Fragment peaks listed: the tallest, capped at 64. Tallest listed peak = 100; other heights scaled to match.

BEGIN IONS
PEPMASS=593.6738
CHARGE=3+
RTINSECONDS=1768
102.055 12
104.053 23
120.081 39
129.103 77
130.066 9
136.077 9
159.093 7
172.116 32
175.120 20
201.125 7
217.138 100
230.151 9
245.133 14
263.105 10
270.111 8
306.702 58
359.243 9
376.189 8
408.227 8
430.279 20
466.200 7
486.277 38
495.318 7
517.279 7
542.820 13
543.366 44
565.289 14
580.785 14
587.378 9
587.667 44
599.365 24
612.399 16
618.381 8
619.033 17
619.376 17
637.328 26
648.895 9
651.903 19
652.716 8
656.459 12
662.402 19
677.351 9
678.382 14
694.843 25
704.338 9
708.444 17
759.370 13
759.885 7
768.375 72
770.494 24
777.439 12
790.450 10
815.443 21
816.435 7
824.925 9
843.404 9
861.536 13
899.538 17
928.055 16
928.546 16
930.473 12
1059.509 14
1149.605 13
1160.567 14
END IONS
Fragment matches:
306.702 y5²⁺
587.667 precursor-H2O³⁺
120.081 immonium F
486.277 y8²⁺
599.365 y10²⁺
175.120 y1
612.399 y5
542.820 y9²⁺
1149.605 b10-H2O
102.055 immonium E
790.450 b7-H2O
648.895 y11²⁺
466.200 b4-NH3
Candidates, best first: {"QPEQVLIPFDPALRR": 0.99}
Modified residues: none; Theoretical neutral mass: 1777.9839 Da; Intensity explained: 25%; Bond coverage: 6 of 14; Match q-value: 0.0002; Taxon: Acididesulfobacillus acetoxydans; Observed mass: 1778.000 Da; Residues whose order the peaks leave open: Q1-Q4, P8-D10, P11-R14
Likely also present: MIFDLTEDHIMMRK (3+), giving b2 245.133, y5 678.382, y6 815.443, y7 930.473, y8 1059.509, y9 1160.567

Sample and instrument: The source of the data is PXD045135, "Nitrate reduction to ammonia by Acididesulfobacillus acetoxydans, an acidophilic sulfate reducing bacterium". The sample was taken from Acididesulfobacillus acetoxydans. The sample: strain: DSM 29876; material: cells; medium: anoxic basal medium with glycerol and yeast extract; time: mid-exponential phase; treatment: sulfate as electron acceptor (20 mM sulfate). Cleavage enzyme: trypsin. The fragmentation method was HCD, and the measurements were made on Orbitrap Exploris 480.